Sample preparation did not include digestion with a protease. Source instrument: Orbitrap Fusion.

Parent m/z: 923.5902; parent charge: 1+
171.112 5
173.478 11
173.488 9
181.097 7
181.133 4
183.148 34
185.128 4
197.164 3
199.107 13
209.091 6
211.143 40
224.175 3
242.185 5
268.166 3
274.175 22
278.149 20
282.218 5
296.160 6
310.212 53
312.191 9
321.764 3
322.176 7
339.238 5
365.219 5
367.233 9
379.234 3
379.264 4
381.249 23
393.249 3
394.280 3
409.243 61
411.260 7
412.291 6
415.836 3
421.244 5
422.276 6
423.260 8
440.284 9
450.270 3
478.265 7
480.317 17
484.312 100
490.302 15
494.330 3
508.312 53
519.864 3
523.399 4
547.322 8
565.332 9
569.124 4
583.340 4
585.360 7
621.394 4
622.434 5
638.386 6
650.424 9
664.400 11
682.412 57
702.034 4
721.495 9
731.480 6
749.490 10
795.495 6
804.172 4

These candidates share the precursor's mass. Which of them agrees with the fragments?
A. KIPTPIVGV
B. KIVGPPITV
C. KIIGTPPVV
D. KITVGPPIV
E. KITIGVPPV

A: KIPTPIVGV.

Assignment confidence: secure
Peak annotations: [(484.31, "y5"), (409.24, "int. IPTP"), (682.41, "y7"), (508.31, "int. PTPIV"), (310.21, "int. PIV"), (274.18, "y3"), (278.15, "int. PTP-H2O"), (664.40, "y7-H2O"), (749.49, "b7"), (721.50, "a7"), (367.23, "int. PIVG"), (565.33, "int. PTPIVG"), (440.28, "b4"), (650.42, "b6"), (312.19, "int. IPT"), (423.26, "b4-NH3"), (411.26, "int. TPIV"), (585.36, "y6"), (412.29, "a4"), (795.50, "y8"), (422.28, "b4-H2O"), (731.48, "b7-H2O"), (296.16, "int. PTP"), (339.24, "b3"), (242.19, "b2")]